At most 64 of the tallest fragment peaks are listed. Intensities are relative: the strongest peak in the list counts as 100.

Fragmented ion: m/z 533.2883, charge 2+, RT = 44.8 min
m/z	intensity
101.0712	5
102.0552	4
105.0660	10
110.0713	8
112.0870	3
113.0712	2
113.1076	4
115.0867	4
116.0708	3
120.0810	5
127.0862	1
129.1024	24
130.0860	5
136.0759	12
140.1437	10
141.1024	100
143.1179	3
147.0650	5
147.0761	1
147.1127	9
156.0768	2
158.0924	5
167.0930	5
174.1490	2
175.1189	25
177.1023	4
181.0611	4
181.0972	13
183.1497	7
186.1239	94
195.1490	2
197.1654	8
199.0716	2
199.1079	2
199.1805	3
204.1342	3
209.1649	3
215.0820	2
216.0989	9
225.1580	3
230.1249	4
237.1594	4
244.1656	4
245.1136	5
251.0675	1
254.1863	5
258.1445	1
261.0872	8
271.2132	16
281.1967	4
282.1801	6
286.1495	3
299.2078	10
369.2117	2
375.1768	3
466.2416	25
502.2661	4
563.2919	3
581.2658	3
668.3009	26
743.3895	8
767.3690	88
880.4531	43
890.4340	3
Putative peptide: [+57.0215]-KIVSDYQR
How sure: fair, 75%
Lower-ranked matches: K[+57.0215]IVSDYQR (speculative, 10%)
Precursor neutral mass: 1064.562 Da
Matched peaks for the leading candidate: b1 186.1239, y6 767.3690, y7 880.4531, y5 668.3009, y1 175.1189, y3 466.2416, a2 271.2132, imm Y 136.0759, b2 299.2078, b2-NH3 282.1801, y1-NH3 158.0924, imm Q 101.0712, b2-H2O 281.1967, y4 581.2658, y2-NH3 286.1495, imm R-NH3 112.0870

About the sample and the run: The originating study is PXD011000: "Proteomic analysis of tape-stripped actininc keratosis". Source organism: Homo sapiens. Conditions of this sample: material: skin stratum corneum (tape strip); clinical group: actinic keratosis lesion. Protein digestion was performed with trypsin. MS2 spectra: HCD, acquired on Q Exactive.